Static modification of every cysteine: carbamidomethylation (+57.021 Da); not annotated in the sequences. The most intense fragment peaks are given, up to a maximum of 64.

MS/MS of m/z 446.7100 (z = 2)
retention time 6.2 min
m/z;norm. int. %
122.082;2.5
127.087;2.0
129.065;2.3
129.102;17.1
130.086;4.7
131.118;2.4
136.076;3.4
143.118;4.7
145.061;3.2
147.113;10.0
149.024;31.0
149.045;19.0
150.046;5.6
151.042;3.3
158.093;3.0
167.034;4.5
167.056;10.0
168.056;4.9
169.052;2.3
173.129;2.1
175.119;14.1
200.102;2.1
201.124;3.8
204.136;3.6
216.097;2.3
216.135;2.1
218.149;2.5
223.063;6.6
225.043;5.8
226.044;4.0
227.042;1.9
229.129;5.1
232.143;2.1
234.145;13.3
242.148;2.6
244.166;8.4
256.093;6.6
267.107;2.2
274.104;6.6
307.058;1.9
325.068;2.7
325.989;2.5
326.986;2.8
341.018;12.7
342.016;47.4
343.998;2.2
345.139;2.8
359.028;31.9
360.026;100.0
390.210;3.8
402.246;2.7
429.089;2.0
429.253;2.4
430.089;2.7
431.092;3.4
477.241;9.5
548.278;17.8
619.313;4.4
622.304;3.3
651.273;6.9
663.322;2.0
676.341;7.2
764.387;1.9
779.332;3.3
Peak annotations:
* 175.119 = y(1) +R
* 232.143 = y(2) +G
* 390.210 = y(4) +GT
* 477.241 = y(5) +S
* 548.278 = y(6) +A
* 619.313 = y(7) +A
* 676.341 = y(8) +G
* 274.104 = b(3) +[Acetyl]-SSG
* 345.139 = b(4) +A
* 158.093 = y(1)-NH3
* 256.093 = b(3)-H2O
Peptide: [Acetyl]-SSGAASGTGR (prob. 0.99)
Formula: C33H57N13O16
Theoretical neutral mass: 891.4046 Da
Error: +0.9 ppm
Explained intensity: 15%
Cleavages seen: 7 of 9
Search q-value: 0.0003
Protein match: Ras-related protein R-Ras (RRAS, P10301)
Protein's organism: Homo sapiens
Measured neutral mass: 891.405 Da

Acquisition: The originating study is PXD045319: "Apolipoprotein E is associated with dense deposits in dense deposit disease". Species of origin: Homo sapiens. Recorded for this sample: material: laser-microdissected glomeruli (FFPE kidney biopsy). The digestion used trypsin.